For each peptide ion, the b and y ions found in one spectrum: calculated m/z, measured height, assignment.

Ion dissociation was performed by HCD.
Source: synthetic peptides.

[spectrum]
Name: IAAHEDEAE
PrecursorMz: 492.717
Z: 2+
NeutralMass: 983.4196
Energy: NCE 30
m/z Intensität Zuordnung
148.06 10000 y1
185.13 700 b2
219.10 2500 y2
383.67 1300 b7++
393.22 1100 b4
522.27 800 b5
637.29 1801 b6
766.34 6602 b7
800.31 700 y7
837.37 3401 b8
871.34 900 y8

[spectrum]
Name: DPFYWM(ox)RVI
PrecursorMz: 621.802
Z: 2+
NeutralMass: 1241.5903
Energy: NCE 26
m/z Intensität Zuordnung
132.10 500 y1
213.09 3501 b2
360.16 6299 b3
360.70 400 y5++
387.27 1200 y3
442.23 500 y6++
506.72 1801 b7++
515.76 1500 y7++
523.22 2000 b4
534.31 2000 y4
556.26 2500 b8++
564.29 1899 y8++
709.30 600 b5
720.39 10000 y5
883.45 8799 y6
1012.43 600 b7
1030.52 3301 y7
1111.50 400 b8

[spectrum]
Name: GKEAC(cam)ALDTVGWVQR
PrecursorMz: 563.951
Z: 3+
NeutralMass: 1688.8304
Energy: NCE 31
m/z Intensität Zuordnung
175.12 600 y1
186.12 500 b2
294.67 200 y4++
303.18 700 y2
309.14 100 b6++
372.71 200 y6++
386.20 200 b4
402.25 1700 y3
423.19 200 b8++
473.72 500 b9++
546.23 400 b5
588.33 1600 y4
617.27 1000 b6
645.35 10000 y5
730.36 700 b7
744.42 1200 y6
845.38 600 b8
946.43 1200 b9
960.49 700 y8
1045.50 100 b10
1102.52 200 b11

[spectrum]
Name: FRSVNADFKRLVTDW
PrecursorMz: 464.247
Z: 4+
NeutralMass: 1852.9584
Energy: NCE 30
m/z Intensität Zuordnung
196.11 200 b3++
205.10 3101 y1
302.66 1300 b5++
304.18 900 b2
320.12 800 y2
338.18 300 b6++
355.53 300 y8+++
391.21 1600 b3
395.70 500 b7++
407.89 300 b10+++
421.17 300 y3
445.58 100 b11+++
459.26 700 y7++
478.61 600 b12+++
490.28 3301 b4
512.29 400 b13+++
532.80 900 y8++
550.63 10000 b14+++
569.64 1000 y14+++
590.31 900 y9++
604.32 3301 b5
611.33 500 b10++
625.83 1000 y10++
667.87 300 b11++
675.36 900 b6
682.85 800 y11++
717.40 700 b12++
767.93 300 b13++
789.43 300 y6
790.38 5298 b7
937.45 300 b8